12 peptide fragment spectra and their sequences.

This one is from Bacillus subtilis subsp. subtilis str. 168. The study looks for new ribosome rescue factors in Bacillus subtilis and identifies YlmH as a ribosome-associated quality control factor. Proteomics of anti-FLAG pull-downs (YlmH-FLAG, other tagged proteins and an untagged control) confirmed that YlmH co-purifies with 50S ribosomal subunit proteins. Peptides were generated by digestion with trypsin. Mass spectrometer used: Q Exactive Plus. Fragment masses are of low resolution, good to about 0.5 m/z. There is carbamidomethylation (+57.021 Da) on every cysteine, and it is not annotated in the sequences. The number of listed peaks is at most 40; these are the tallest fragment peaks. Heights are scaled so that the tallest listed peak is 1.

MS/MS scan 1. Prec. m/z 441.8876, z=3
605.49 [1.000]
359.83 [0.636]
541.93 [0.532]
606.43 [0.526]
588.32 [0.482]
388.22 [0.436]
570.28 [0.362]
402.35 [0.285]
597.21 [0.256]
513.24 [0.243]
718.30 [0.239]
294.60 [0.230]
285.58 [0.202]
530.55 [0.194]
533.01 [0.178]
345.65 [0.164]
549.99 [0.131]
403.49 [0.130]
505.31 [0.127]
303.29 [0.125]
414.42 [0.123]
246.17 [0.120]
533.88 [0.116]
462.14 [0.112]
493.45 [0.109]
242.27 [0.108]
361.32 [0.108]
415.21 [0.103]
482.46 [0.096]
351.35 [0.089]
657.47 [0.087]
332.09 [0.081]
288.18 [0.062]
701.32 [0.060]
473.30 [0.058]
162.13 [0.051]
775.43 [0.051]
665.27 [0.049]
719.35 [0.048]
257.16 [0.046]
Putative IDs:
1) RPGMYIGSTDAR, probability 0.99
Elemental formula: C55H90N18O18S
Error: +0.6 ppm
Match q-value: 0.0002
Protein: DNA topoisomerase 4 subunit B (parE, Q59192)
Fragment annotation:
y2 246.17
b5^2 303.29
b6^2 359.83
y3 361.32
b7^2 388.22
y4 462.14
b9-H2O^2 473.30
b9^2 482.46
b5 605.49
b6 718.30
b7 775.43

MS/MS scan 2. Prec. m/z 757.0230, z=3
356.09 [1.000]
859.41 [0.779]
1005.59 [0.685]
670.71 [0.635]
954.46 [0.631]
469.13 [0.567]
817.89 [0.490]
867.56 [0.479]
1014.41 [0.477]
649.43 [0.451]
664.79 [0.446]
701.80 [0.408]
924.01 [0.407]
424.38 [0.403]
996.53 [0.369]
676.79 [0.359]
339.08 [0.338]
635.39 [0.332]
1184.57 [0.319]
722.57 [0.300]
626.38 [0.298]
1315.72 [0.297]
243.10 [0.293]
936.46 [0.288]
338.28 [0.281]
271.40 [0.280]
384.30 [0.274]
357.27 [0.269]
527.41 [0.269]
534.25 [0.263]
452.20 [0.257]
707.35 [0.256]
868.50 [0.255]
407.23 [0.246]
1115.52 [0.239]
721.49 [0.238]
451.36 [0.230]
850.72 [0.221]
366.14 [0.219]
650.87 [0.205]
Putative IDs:
1) QIPNPTTSFESISMTTEEEK, probability 0.90
Elemental formula: C96H153N23O38S
Error: +0.2 ppm
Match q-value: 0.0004
Protein: Replication initiation factor RepA (repA, Q84BM6)
Fragment annotation:
y4 534.25
y5 635.39
b12-H2O^2 649.43
b13^2 701.80
b15^2 817.89
b16-H2O^2 859.41
y7 867.56
b17-H2O^2 924.01
y8-H2O 936.46
y8 954.46
y18^2 1014.41
b10 1115.52
b11-H2O 1184.57
b12 1315.72

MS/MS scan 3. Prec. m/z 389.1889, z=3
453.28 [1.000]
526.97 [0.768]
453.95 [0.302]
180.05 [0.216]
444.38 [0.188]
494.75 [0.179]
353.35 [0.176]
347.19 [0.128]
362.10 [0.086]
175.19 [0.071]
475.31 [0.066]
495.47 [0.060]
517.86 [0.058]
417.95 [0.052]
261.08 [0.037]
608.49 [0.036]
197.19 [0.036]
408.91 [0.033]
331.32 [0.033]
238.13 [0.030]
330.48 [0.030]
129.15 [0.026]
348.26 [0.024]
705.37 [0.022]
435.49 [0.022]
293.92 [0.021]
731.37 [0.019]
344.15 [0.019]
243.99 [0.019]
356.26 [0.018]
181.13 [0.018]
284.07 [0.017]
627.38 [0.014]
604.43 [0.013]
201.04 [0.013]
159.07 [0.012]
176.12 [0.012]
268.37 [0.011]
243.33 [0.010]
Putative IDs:
1) LM(+15.99)AETEKGDR, probability 0.99
Elemental formula: C46H80N14O19S
Error: +0.3 ppm
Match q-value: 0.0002
Protein: DNA topoisomerase 4 subunit A (parC, Q45066)
Fragment annotation:
y1 175.19
y4^2 238.13
b2 261.08
y3 347.19
y6^2 353.35
y7^2 417.95
y8-H2O^2 444.38
y8^2 453.28
y4 475.31
y9-H2O^2 517.86
y9^2 526.97
y6 705.37

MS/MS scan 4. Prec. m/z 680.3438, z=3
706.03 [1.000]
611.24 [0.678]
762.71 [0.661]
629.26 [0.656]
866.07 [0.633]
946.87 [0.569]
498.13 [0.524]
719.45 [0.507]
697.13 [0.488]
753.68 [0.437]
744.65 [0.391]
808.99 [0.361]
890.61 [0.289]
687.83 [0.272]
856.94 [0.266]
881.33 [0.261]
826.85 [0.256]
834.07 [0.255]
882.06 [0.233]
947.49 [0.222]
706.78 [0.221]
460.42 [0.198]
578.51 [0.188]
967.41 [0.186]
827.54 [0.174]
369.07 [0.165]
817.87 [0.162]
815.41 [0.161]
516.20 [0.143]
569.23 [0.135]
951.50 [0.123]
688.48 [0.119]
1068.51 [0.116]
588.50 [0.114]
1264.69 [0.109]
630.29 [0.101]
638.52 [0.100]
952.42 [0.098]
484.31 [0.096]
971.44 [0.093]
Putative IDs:
1) ESGLEIPNMTTFMQSLIK, probability 0.99
Elemental formula: C89H147N21O29S2
Error: -0.9 ppm
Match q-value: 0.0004
Protein: Repressor Rok (rok, O34857)
Fragment annotation:
b4-H2O 369.07
y4 460.42
y8^2 484.31
b5-H2O 498.13
b5 516.20
b11-H2O^2 578.51
y5 588.50
b6-H2O 611.24
b6 629.26
b6 13C 630.29
y12^2 706.03
y6 719.45
y13^2 762.71
y14-H2O^2 817.87
y14^2 826.85
b15^2 834.07
b16-H2O^2 881.33
b16^2 890.61
b17^2 946.87
y8 967.41
b9 971.44
y9 1068.51

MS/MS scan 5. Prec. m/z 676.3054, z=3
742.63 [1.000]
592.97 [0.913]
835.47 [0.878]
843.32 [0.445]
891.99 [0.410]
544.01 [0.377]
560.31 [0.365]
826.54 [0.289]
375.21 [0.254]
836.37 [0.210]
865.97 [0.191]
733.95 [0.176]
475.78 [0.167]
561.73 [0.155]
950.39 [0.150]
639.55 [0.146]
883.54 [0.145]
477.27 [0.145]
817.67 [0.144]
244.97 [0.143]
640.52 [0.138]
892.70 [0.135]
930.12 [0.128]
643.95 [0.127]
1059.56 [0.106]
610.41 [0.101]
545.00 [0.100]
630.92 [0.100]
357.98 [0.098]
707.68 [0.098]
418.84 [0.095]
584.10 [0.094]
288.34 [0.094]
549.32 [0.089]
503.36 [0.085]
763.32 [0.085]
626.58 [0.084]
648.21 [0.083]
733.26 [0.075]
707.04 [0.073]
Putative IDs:
1) DELGELGESFNEM(+15.99)GQSLR, probability 0.99
Elemental formula: C83H131N23O34S
Error: -0.3 ppm
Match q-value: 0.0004
Protein: Methyl-accepting chemotaxis protein McpB (mcpB, P39215)
Fragment annotation:
b2 244.97
y3 375.21
y7^2 418.84
y8^2 475.78
y4 503.36
b5 544.01
b5 13C 545.00
y9^2 549.32
y5 560.31
y10^2 592.97
y11-H2O^2 648.21
y13-H2O^2 733.26
y13^2 742.63
y15^2 835.47
y7 836.37
b8 843.32
y16^2 891.99
y8 950.39

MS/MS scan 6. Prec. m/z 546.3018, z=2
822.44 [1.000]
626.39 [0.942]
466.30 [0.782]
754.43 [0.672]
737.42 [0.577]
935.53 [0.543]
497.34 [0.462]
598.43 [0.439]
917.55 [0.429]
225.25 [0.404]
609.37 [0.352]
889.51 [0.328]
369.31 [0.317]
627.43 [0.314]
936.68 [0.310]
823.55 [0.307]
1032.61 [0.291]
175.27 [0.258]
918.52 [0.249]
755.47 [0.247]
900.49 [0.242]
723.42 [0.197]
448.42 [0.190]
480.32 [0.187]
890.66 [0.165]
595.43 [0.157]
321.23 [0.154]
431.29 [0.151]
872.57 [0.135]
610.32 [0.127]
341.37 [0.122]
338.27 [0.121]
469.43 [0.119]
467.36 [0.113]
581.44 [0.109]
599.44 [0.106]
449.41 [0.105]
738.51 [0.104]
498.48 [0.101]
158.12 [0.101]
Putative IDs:
1) RIVQEQYR, probability 0.99
Elemental formula: C47H78N16O14
Error: +0.6 ppm
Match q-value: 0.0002
Protein: Ribosome-associated protein quality control protein P2 (rqcP2, P71020)
Fragment annotation:
y1-NH3 158.12
y1 175.27
y2-NH3 321.23
y2 338.27
a3 341.37
b3 369.31
y3 466.30
y3 13C 467.36
b4-NH3 480.32
b4 497.34
b4 13C 498.48
y4 595.43
b5-NH3 609.37
b5-NH3 13C 610.32
b5 626.39
b5 13C 627.43
y5 723.42
b6-NH3 737.42
b6-NH3 13C 738.51
b6 754.43
b6 13C 755.47
y6 822.44
y6 13C 823.55
b7-NH3 900.49
b7 917.55
y7 935.53
y7 13C 936.68

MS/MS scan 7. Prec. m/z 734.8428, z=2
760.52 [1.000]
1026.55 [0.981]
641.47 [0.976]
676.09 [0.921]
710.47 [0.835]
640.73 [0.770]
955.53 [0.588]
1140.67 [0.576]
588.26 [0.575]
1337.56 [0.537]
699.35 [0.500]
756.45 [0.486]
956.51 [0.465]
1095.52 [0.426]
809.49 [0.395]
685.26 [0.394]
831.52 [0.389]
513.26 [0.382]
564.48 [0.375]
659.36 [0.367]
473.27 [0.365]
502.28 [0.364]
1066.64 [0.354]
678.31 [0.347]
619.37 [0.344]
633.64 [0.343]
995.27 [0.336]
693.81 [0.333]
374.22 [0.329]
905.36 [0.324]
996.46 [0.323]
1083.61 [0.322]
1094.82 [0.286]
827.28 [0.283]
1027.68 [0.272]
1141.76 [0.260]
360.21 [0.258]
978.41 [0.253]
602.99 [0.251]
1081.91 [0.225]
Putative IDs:
1) IMDMM(+15.99)APVGFGQR, probability 0.95
Elemental formula: C62H101N17O18S3
Error: +2.6 ppm
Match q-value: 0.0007
Protein: Transcription termination factor Rho (rho, Q03222)
Fragment annotation:
b3 or y3 360.21
b4-H2O 473.27
y5 564.48
y12^2 678.31
y7 760.52
y8 831.52
b8 905.36
y9 978.41

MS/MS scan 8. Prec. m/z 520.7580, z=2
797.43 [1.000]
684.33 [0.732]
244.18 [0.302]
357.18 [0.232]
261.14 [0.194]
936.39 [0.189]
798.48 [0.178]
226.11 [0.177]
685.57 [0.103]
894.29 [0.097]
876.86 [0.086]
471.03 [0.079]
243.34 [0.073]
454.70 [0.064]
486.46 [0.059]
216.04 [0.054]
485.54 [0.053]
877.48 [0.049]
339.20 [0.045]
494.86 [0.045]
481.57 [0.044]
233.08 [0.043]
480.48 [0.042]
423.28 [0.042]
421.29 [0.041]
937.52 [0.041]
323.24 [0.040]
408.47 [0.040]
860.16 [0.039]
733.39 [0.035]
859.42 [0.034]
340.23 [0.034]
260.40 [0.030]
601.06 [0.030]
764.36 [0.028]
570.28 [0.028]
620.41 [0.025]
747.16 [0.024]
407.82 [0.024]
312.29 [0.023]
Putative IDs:
1) NEINM(+15.99)YIK, probability 0.99
Elemental formula: C45H73N11O15S
Error: +0.6 ppm
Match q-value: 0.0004
Protein: DNA integrity scanning protein DisA (disA, P37573)
Fragment annotation:
a2 216.04
b2-H2O 226.11
b2 244.18
b3-H2O 339.20
b3 357.18
y3 423.28
y4 570.28
y5 684.33
b6-NH3 764.36
y6 797.43
y6 13C 798.48
b7-NH3 877.48
b7 894.29

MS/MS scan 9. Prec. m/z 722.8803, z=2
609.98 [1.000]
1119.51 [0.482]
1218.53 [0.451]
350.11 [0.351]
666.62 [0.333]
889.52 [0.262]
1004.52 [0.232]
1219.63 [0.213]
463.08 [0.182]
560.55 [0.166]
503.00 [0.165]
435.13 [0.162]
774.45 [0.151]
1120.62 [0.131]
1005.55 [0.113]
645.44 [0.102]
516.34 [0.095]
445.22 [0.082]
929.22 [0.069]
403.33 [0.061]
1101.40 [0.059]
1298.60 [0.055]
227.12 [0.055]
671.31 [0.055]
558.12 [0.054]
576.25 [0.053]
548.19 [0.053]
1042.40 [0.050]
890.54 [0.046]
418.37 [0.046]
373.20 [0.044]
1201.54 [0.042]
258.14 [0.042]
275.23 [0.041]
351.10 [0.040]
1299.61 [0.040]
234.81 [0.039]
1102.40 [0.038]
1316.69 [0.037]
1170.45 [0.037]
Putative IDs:
1) ILVDDDEELKQK, probability 0.99
Elemental formula: C62H105N15O24
Error: +0.2 ppm
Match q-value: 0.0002
Protein: Ribonuclease R (rnr, O32231)
Fragment annotation:
b2 227.12
y2-NH3 258.14
y2 275.23
y3 403.33
y7^2 445.22
y8^2 503.00
y4 516.34
y9^2 560.55
y10^2 609.98
y5 645.44
y11^2 666.62
b6 671.31
y6 774.45
y7 889.52
y7 13C 890.54
y8 1004.52
y8 13C 1005.55
b9 1042.40
y9-H2O 1101.40
y9 1119.51
y9 13C 1120.62
b10 1170.45
y10-NH3 1201.54
y10 1218.53
y10 13C 1219.63
b11 1298.60
b11 13C 1299.61

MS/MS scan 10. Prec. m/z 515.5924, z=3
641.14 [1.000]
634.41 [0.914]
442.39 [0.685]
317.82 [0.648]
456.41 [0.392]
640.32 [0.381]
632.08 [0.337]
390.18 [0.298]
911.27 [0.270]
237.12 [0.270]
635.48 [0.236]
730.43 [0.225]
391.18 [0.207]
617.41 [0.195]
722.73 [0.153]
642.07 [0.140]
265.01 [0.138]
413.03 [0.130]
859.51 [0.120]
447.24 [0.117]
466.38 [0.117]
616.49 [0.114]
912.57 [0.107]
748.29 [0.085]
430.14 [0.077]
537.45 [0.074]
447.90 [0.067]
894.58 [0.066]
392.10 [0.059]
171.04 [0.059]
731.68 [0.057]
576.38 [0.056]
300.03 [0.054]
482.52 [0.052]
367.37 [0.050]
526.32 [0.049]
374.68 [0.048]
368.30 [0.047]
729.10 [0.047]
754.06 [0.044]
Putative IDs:
1) TYEKEPYPAVGYK, probability 0.99
Elemental formula: C73H105N15O22
Error: -0.3 ppm
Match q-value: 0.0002
Protein: Putative penicillin-binding protein PbpX (pbpX, O31773)
Fragment annotation:
a2 237.12
b2 265.01
y6^2 317.82
y3 367.37
b6^2 374.68
b7-H2O^2 447.24
b7^2 456.41
y4 466.38
y5 537.45
y10^2 576.38
y6 634.41
y6 13C 635.48
y11^2 641.14
y12^2 722.73
b6 748.29
y8 894.58
b7 911.27

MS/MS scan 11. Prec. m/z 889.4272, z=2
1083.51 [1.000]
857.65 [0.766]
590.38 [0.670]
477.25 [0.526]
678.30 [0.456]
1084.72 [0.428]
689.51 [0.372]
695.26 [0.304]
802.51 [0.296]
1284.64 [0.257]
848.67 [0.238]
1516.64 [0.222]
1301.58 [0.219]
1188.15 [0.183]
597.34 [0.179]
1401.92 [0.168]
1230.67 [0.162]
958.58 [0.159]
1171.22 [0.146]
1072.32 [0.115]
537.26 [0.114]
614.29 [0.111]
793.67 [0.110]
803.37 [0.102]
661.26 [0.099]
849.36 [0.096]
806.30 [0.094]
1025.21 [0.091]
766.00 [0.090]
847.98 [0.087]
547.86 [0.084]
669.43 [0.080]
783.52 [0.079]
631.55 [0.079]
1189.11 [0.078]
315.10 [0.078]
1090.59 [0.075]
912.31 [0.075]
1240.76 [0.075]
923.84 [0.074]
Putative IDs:
1) NM(+15.99)DGNM(+15.99)PLALVIGSEGK, probability 0.99
Elemental formula: C73H124N20O27S2
Error: +0.7 ppm
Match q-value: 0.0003
Protein: Putative TrmH family tRNA/rRNA methyltransferase YacO (yacO, Q06753)
Fragment annotation:
y3-H2O 315.10
y5 477.25
y6 590.38
b6-NH3 678.30
y7 689.51
b6 695.26
y8 802.51
y8 13C 803.37
b9-H2O 958.58
b10-NH3 1072.32
y11 1083.51
y12 1230.67
b12-NH3 1284.64
b12 1301.58
y14 1401.92
y15 1516.64

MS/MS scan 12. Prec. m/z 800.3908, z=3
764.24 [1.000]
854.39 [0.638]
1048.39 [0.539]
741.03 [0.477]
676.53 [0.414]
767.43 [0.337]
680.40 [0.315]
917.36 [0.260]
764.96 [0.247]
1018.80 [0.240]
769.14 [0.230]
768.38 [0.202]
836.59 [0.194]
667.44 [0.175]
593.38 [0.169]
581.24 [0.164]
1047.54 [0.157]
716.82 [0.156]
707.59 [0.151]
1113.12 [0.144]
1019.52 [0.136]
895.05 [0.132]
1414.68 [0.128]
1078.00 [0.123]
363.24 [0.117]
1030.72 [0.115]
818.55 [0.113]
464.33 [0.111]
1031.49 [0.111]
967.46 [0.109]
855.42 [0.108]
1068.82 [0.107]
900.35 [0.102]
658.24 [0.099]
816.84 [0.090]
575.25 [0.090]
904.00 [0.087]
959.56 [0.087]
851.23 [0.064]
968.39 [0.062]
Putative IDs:
1) ILYANTQLMPDATISSSETGMR, probability 0.99
Elemental formula: C101H167N27O36S2
Error: -0.1 ppm
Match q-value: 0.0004
Protein: DNA integrity scanning protein DisA (disA, P37573)
Fragment annotation:
y3 363.24
y4 464.33
b5 or y5-H2O 575.25
y5 593.38
y13-H2O^2 667.44
y13^2 676.53
y6 680.40
b13^2 716.82
y7 767.43
y7 13C 768.38
b15^2 816.84
y8 854.39
y8 13C 855.42
b17-H2O^2 895.05
b17^2 or y17-H2O^2 904.00
b18-H2O^2 959.56
y9 967.46
y9 13C 968.39
b20^2 1047.54
b21^2 1113.12